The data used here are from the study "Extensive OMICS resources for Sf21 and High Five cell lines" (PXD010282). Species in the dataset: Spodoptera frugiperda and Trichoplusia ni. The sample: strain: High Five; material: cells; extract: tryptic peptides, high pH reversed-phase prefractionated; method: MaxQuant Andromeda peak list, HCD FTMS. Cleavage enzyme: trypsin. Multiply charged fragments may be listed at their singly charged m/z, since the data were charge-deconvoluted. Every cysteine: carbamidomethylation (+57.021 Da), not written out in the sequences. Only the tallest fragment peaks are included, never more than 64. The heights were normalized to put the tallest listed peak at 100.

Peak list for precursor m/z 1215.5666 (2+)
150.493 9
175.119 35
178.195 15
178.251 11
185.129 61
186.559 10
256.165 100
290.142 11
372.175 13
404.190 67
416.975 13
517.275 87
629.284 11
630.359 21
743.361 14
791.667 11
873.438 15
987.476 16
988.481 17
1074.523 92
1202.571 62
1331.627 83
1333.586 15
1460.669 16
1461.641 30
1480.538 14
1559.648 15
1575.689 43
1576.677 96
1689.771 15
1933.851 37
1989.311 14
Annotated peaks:
y1 175.12
y2 290.14
y3 404.19
y4 517.28
y5 630.36
y7 873.44
y8 987.48
y9 1074.52
y10 1202.57
y11 1331.63
y12 1460.67
y13 1575.69
b2 185.13
b3 256.17
internal LEE 372.18
y8 isotope 988.48
Candidate sequences:
#1 IAALEEDLDEEQSNNEILNDR [99%]
Modifications: none; Molecular formula: C99H160N28O43; Calculated monoisotopic mass: 2429.1194 Da; Error: -0.3 ppm; Backbone bonds with an ion: 14 of 20; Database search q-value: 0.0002; Neutral mass: 2429.119 Da; Residues whose order the peaks leave open: I1-A2, L4-L8, N15-E16